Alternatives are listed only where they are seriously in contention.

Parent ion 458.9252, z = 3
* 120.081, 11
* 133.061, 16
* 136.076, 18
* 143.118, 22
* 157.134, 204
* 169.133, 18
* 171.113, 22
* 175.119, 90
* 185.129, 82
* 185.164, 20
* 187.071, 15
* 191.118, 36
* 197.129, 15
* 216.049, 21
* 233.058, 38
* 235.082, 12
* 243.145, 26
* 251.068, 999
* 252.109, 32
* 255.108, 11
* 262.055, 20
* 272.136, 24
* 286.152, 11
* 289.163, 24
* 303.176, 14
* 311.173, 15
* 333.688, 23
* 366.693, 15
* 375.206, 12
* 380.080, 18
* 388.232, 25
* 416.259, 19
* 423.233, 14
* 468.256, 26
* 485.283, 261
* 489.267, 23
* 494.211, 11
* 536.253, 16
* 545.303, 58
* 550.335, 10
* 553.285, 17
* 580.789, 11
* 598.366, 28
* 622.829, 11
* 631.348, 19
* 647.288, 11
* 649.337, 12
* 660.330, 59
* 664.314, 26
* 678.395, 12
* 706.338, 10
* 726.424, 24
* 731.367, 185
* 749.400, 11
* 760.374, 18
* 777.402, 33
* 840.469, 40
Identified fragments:
175.119 → y1 +R
289.163 → y2 +N
388.232 → y3 +V
485.283 → y4 +P
243.145 → y4^2+
598.366 → y5 +L
726.424 → y6 +Q
840.469 → y7 +N
489.267 → y8^2+ +H
631.348 → y11^2+ +GIN
171.113 → b2 +LG
649.337 → b6
777.402 → b7 +Q
272.136 → y2-17
468.256 → y4-17
622.829 → y11-17^2+
760.374 → b7-17
143.118 → a2
311.173 → int PVN
494.211 → int NHNQ
Putative peptide: LGINHNQLPVNR (prob. 0.99)
Modified residues: none
Formula: C59H99N21O17
Theoretical neutral mass: 1373.7528 Da
Matched intensity: 26%
Bond coverage: 10 of 11
Protein match: Catalase (PTSG_08456, F2UJR4)
Taxon: Salpingoeca rosetta
Neutral mass: 1373.754 Da
Order not fixed by the main ion series: I3-N4

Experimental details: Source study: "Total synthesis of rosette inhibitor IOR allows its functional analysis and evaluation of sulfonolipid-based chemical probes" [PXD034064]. The protease here was trypsin.